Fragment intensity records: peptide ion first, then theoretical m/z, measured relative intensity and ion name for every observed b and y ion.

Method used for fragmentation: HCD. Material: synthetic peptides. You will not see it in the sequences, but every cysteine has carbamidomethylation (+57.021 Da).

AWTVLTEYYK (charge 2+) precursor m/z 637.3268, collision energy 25
147.113 50 y1
258.124 809 b2
310.176 70 y2
359.171 220 b3
408.711 10 y6++
458.240 60 b4
473.239 90 y3
508.769 10 y8++
571.324 20 b5
601.808 40 y9++
602.282 80 y4
703.330 340 y5
816.414 569 y6
915.482 350 y7
1016.530 999 y8

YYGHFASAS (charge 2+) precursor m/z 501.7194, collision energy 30
106.050 999 y1
177.087 400 y2
264.119 50 y3
327.134 80 b2
334.645 40 b5++
370.164 40 b6++
413.680 80 b7++
521.214 210 b4
668.283 210 b5
676.305 260 y7
739.320 300 b6
826.352 360 b7
839.368 190 y8
897.389 160 b8

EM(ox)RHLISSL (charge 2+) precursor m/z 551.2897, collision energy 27
132.102 227 y1
219.134 545 y2
285.626 91 b4++
306.166 545 y3
342.168 818 b5++
398.710 863 b6++
419.250 91 y4
442.226 818 b7++
485.742 545 b8++
486.768 91 y8++
570.245 363 b4
669.393 45 y6
683.329 681 b5
796.413 999 b6
825.494 91 y7
883.445 182 b7
970.477 91 b8

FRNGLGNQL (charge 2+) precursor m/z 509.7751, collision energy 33
132.102 220 y1
238.124 20 b4++
260.160 110 y2
294.666 20 b5++
304.177 160 b2
323.177 20 b6++
374.203 20 y3
380.198 270 b7++
418.220 70 b3
444.228 190 b8++
475.241 270 b4
544.309 10 y5
588.325 939 b5
645.347 829 b6
715.373 20 y7
759.390 999 b7
887.448 270 b8

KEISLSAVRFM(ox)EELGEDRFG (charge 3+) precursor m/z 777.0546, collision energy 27
223.108 73 y2
258.145 146 b2
371.229 341 b3
379.209 171 y3
458.261 49 b4
494.236 97 y4
571.345 146 b5
680.300 122 y6
704.369 49 b12++
768.890 122 b13++
793.384 122 y7
800.875 97 y13++
825.432 49 b14++
836.393 219 y14++
879.909 682 y15++
936.451 366 y16++
975.977 97 b17++
979.967 975 y17++
1036.510 999 y18++
1101.031 828 y19++

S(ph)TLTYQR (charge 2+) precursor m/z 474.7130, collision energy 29
175.119 80 y1
269.053 20 b2
303.178 70 y2
340.690 30 y5++
382.137 10 b3
466.241 250 y3
567.289 999 y4
680.373 220 y5
781.420 70 y6

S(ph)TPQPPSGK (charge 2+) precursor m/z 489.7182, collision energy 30
147.113 20 y1
204.134 30 y2
291.166 20 y3
355.695 909 y7++
388.219 70 y4
406.219 30 y8++
485.272 999 y5
613.330 310 y6
710.383 320 y7
811.431 10 y8

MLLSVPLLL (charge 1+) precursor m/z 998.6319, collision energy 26
245.132 80 b2
245.186 80 y2
358.216 80 b3
445.248 70 b4
455.323 999 y4
544.316 90 b5
554.391 60 y5
641.369 20 b6
754.453 40 b7
867.537 70 b8